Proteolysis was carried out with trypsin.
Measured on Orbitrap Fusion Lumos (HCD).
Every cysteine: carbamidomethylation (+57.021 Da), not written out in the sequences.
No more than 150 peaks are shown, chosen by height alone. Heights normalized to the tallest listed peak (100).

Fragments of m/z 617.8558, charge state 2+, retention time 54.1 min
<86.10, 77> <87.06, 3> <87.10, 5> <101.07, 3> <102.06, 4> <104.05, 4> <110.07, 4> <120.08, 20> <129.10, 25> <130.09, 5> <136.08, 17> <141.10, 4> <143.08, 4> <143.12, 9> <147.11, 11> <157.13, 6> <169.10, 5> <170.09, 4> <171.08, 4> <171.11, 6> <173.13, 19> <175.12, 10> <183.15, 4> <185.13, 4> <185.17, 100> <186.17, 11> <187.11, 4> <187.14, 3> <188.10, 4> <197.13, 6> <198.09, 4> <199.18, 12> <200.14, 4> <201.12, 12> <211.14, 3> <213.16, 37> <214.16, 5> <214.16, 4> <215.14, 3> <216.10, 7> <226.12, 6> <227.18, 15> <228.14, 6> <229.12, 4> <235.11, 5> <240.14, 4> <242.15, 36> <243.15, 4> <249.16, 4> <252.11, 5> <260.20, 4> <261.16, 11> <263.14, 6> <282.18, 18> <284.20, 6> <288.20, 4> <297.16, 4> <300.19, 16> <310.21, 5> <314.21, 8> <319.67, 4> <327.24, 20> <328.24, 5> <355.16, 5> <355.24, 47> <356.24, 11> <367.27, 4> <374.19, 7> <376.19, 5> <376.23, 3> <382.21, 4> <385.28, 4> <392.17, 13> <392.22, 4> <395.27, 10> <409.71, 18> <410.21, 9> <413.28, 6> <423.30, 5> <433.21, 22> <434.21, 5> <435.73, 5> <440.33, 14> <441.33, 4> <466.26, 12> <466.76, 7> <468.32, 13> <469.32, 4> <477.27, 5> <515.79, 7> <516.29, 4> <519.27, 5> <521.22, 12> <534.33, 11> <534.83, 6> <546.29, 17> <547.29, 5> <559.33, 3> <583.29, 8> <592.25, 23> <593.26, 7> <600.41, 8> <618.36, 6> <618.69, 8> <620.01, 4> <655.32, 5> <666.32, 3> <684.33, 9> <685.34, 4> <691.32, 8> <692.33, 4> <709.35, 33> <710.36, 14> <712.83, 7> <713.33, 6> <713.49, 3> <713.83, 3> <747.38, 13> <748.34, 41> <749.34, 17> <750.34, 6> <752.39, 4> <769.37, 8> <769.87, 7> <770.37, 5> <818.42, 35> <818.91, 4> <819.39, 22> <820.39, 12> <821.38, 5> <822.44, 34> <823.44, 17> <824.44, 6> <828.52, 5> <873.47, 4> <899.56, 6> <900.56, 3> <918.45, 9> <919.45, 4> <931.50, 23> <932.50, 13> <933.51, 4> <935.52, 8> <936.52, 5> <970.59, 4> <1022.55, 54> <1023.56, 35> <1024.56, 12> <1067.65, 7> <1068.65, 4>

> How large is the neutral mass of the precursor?
1233.697 Da, where the mass equals 2 times (m/z − 1.00728).

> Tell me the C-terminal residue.
The residue is lysine (K).

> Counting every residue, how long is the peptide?
11 residues.

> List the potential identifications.
LVSILYIGDNK
Match confidence: very high, 99%

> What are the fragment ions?
- a2, 185.17
- imm(L/I), 86.10
- y9, 1022.55
- b2, 213.16
- y9 isotope, 1023.56
- y7, 822.44
- y6, 709.35
- y1-H2O, 129.10
- y4, 433.21
- b3-H2O, 282.18
- imm(Y), 136.08
- y5, 546.29
- y7 isotope, 823.44
- b3, 300.19
- y6 isotope, 710.36
- y9 2nd isotope, 1024.56
- y2, 261.16
- a2 isotope, 186.17
- y1, 147.11
- b4-H2O, 395.27
- internal SIL, 314.21
- y8, 935.52
- y7 2nd isotope, 824.44
- b4, 413.28
- y3, 376.19
- y1-NH3, 130.09
- internal SILY, 477.27
- y5 isotope, 547.29
- y8 isotope, 936.52
- y4 isotope, 434.21
- imm(L/I) isotope, 87.10
- a4, 385.28
- b2 isotope, 214.16
- imm(N), 87.06
Apparently also in the isolation window: NHPAVVEAIVAGVAEGCR (3+), giving y1 175.12, b2 252.11, y3 392.17, b5 519.27, y4 521.22, y5 592.25, y6 691.32, b7 747.38, y7 748.34, b8 818.42, y8 819.39, y9 918.45, b9 931.50